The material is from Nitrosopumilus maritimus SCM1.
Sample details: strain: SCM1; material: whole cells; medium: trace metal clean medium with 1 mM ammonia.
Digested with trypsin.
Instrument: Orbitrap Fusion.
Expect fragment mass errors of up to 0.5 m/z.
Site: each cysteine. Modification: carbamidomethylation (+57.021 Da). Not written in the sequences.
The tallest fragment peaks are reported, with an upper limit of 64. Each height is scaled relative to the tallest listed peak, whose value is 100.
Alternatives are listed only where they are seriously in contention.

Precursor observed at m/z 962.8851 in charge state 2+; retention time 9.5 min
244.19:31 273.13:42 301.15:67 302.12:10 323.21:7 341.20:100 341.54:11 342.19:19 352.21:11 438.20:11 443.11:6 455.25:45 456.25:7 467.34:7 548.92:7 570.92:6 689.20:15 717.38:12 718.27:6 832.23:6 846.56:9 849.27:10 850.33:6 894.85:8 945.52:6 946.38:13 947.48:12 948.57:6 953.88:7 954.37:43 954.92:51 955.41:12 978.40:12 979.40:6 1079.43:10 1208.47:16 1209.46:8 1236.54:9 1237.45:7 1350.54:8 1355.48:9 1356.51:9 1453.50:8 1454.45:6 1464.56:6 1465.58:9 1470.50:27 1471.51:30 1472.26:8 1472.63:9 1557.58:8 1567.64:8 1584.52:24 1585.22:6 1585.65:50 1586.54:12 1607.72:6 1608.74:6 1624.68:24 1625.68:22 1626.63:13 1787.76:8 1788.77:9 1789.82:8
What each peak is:
- y2, 244.19
- y3, 341.20
- y4, 455.25
- y6, 717.38
- y7, 846.56
- y8, 947.48
- y10, 1236.54
- y11, 1350.54
- y12, 1464.56
- y13, 1624.68
- y14, 1787.76
- y14++, 894.85
- b2, 301.15
- b5, 689.20
- b6, 849.27
- b7, 978.40
- b8, 1079.43
- b9, 1208.47
- b10, 1355.48
- b11, 1470.50
- b12, 1584.52
- y3-H2O, 323.21
- y4-NH3, 438.20
- y13-NH3, 1607.72
- b3-H2O, 443.11
- b6-NH3, 832.23
- b11-NH3, 1453.50
- b12-NH3, 1567.64
- a2, 273.13
- prec-H2O++, 954.37
- y4 M+1, 456.25
- y6 M+1, 718.27
- b6 M+1, 850.33
- y8 M+1, 948.57
- b7 M+1, 979.40
- b9 M+1, 1209.46
- y10 M+1, 1237.45
- b10 M+1, 1356.51
- b11-NH3 M+1, 1454.45
- b11 M+1, 1471.51
- y13-NH3 M+1, 1608.74
- y13 M+1, 1625.68
- y14 M+1, 1788.77
Shortlist: {"HYCNNCETEFDNPPK": 0.99}
Mods: only the fixed ones
Calculated mass: 1923.7516 Da
Precursor error: +2.1 ppm
Matched intensity: 72%
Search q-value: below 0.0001
Source protein: Uncharacterized protein (Nmar_0689, A9A496)
Residues: 48-62
Organism: Nitrosopumilus maritimus
Precursor neutral mass: 1923.756 Da
Order taken from the database: P14-K15